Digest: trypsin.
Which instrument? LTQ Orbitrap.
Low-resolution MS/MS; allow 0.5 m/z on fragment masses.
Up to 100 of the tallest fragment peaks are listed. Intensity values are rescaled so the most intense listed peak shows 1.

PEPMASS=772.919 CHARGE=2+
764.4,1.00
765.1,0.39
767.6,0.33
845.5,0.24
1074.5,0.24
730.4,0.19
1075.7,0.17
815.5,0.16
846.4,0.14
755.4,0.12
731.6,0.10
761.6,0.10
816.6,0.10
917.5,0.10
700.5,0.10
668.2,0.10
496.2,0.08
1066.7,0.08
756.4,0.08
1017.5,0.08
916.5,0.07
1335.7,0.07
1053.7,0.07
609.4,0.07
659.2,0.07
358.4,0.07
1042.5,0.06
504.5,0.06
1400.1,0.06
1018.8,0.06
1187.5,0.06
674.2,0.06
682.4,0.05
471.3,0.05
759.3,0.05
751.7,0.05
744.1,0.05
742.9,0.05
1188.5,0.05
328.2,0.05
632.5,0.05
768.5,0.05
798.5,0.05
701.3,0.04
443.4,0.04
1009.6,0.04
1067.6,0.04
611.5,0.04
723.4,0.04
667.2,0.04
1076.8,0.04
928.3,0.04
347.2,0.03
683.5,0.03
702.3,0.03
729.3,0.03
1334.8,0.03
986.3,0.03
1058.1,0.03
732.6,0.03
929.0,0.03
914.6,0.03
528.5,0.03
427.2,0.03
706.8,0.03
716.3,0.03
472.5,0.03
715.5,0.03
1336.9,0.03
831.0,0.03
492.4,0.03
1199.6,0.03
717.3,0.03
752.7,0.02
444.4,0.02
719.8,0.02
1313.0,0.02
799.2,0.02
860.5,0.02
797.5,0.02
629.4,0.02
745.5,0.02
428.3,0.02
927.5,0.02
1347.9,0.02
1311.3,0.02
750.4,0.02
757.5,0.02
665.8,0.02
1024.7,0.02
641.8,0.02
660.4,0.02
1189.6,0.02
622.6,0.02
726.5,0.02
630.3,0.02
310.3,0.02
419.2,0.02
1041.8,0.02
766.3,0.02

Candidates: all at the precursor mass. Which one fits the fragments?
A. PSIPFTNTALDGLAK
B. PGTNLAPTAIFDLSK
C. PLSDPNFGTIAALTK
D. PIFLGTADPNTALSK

D, peptide PIFLGTADPNTALSK. Matched b and y fragment ions: 3 for A, 5 for B, 5 for C and 16 for D.

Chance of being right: 0.99
Fragment assignments: y3 347.2, b3 358.4, b4 471.3, b6-H2O 611.5, b6 629.4, y13²⁺ 668.2, b7-H2O 682.4, b7 700.5, b7 iso1 701.3, y7 730.4, y7 iso1 731.6, p-H2O²⁺ 764.4, b8-H2O 797.5, b8 815.5, b8 iso1 816.6, y8 845.5, y8 iso1 846.4, y9 916.5, b10-NH3 1009.6, y10 1017.5, y11 1074.5, y13 1334.8